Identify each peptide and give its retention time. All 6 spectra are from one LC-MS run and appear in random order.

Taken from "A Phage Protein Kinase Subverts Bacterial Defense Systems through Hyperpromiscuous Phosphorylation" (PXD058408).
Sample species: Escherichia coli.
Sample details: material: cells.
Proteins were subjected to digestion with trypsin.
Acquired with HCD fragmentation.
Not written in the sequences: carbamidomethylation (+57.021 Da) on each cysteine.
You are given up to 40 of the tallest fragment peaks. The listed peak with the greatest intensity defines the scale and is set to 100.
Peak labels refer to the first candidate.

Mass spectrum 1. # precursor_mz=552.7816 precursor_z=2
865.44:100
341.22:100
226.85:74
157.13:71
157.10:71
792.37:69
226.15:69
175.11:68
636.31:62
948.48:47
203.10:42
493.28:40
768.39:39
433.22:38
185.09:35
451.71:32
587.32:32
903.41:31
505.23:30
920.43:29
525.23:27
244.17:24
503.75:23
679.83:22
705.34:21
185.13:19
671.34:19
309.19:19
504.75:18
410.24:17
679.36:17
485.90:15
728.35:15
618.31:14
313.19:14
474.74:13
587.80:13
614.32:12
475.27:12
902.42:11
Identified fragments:
157.13: a2
185.13: b2
313.19: b3
451.71: y8-H2O^2
505.23: y4
618.31: y5
705.34: y6
792.37: y7
902.42: y8-H2O
903.41: y8-NH3
920.43: y8
What it could be:
- ALQSSINEDK [99%]
Eluted at 24.9 min

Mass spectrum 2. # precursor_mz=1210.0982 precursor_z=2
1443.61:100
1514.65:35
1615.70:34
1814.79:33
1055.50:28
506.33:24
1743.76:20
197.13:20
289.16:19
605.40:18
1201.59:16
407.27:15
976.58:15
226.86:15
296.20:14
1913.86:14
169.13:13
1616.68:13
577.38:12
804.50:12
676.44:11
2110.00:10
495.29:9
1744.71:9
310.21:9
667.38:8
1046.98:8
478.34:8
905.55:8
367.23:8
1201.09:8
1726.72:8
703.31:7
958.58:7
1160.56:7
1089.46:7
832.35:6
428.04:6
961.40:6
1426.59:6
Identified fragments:
169.13: a2
197.13: b2
289.16: y2
296.20: internal PVV
310.21: b3
367.23: internal PVVA
407.27: b4
478.34: a5
495.29: internal PVVAQ
506.33: b5
605.40: b6
676.44: b7
703.31: y6
804.50: b8
832.35: y7
905.55: b9
958.58: b10-H2O
961.40: y8
976.58: b10
1046.98: y19-NH3^2
1055.50: y19^2
1089.46: y9
1160.56: y21^2
1201.09: parent-H2O^2
1201.59: parent-NH3^2
1426.59: y12-NH3
1443.61: y12
1514.65: y13
1615.70: y14
1726.72: y15-NH3
1743.76: y15
1814.79: y16
1913.86: y17
What it could be:
- VPLPVVAQTAPEQQEENNADNR [99%]
Eluted at 68.5 min

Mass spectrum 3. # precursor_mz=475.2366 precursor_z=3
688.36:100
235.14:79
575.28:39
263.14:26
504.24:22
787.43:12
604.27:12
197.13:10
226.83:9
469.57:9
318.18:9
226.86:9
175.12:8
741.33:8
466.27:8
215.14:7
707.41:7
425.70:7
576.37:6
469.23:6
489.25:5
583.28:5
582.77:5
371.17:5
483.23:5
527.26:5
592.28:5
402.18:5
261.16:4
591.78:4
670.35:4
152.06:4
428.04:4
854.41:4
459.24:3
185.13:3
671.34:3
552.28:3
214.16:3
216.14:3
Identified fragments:
175.12: y1
214.16: a2
371.17: y6^2
469.23: parent-H2O^3
469.57: parent-NH3^3
483.23: y8-NH3^2
489.25: y4
527.26: y9^2
552.28: b5-H2O
582.77: y10-H2O^2
583.28: y10-NH3^2
591.78: y10^2
592.28: y10^2+i
604.27: y5
741.33: y6
854.41: y7
What it could be:
- QLEAQLHDANER [99%]
Further peaks fit a co-eluting peptide: YVLAGEGNK [z=2] - y2 261.16, b2 263.14, y3 318.18, y5 504.24, y6 575.28, y7 688.36, y8 787.43
Eluted at 29.7 min

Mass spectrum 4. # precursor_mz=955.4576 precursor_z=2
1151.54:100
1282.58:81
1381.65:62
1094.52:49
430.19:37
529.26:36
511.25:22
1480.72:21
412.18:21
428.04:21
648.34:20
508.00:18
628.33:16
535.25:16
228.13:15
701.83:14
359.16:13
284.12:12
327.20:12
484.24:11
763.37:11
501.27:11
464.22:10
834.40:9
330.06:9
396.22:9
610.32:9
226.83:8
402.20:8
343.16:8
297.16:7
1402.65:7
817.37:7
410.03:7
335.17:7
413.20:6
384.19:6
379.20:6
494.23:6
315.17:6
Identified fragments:
228.13: internal VGA
284.12: b3-H2O
315.17: internal SVGA
327.20: internal VGAV
335.17: y3
359.16: b4
402.20: a5
412.18: b5-H2O
430.19: b5
464.22: y4
501.27: a6
511.25: b6-H2O
529.26: b6
535.25: y5
610.32: b7-H2O
628.33: b7
648.34: y6
763.37: y7
817.37: y8-NH3
834.40: y8
1094.52: y10
1151.54: y11
1282.58: y12
1381.65: y13
1480.72: y14
What it could be:
- DSVGAVVMGPYADLAEGMK [99%]
Eluted at 106.6 min

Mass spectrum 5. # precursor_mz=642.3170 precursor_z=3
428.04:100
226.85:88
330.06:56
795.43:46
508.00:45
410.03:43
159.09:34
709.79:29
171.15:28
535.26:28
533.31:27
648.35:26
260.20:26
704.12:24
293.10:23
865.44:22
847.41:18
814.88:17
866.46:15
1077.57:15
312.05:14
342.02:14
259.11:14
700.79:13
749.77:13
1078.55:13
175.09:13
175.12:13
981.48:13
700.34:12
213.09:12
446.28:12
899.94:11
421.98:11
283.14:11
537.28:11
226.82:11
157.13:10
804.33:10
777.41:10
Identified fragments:
175.12: y1
535.26: y4
537.28: b5
648.35: y5
700.34: b6
777.41: y6-H2O
847.41: b7
866.46: y7
981.48: y8
1078.55: y9
What it could be:
- AQHTVYFPDAFLTQMR [99%]
Eluted at 102.6 min

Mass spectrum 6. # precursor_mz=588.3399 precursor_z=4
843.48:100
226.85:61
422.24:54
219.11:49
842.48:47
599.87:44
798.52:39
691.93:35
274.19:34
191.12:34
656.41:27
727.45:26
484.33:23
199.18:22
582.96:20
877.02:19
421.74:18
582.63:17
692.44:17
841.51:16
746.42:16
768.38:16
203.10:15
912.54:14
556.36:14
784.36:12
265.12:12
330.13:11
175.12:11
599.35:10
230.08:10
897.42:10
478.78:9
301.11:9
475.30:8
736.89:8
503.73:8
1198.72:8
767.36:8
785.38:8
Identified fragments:
175.12: y1
199.18: a2
301.11: internal DNA
475.30: y4
556.36: y10^2
599.87: y11^2
656.41: y12^2
691.93: y13^2
727.45: y14^2
746.42: y22^3
767.36: b8-NH3
798.52: y7
841.51: y16^2
877.02: y17^2
912.54: y18^2
1198.72: y11
What it could be:
- LLDNAAADLAAISGQKPLITKAR [99%]
Eluted at 94.9 min